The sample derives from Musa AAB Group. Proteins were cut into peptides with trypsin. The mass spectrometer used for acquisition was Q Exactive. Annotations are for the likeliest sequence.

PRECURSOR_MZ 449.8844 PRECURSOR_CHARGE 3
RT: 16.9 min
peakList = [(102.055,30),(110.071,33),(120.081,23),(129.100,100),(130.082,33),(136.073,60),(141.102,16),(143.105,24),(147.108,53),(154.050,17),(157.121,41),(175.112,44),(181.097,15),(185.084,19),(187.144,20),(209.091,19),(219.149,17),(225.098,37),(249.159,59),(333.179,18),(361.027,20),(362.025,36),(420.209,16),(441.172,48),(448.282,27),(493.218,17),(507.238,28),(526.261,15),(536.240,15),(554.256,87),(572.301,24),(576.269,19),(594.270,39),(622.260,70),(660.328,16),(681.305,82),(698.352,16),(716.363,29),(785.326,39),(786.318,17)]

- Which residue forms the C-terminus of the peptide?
  K, lysine.

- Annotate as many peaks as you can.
  333.179: y3; 420.209: y4; 507.238: y5; 594.270: y6; 681.305: y7; 225.098: b2; 441.172: b4; 554.256: b5; 576.269: y6-H2O; 536.240: b5-H2O; 526.261: a5; 102.055: immonium E; 110.071: immonium H

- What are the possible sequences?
  1. SHSEILSSSSGEK (99%)

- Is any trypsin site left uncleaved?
  It has none.

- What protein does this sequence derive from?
  Aminomethyltransferase (GSMUA_252880.1, A0A804IZD7, Musa acuminata), residues 341 to 353; the same sequence is also encoded elsewhere (other genes: 1).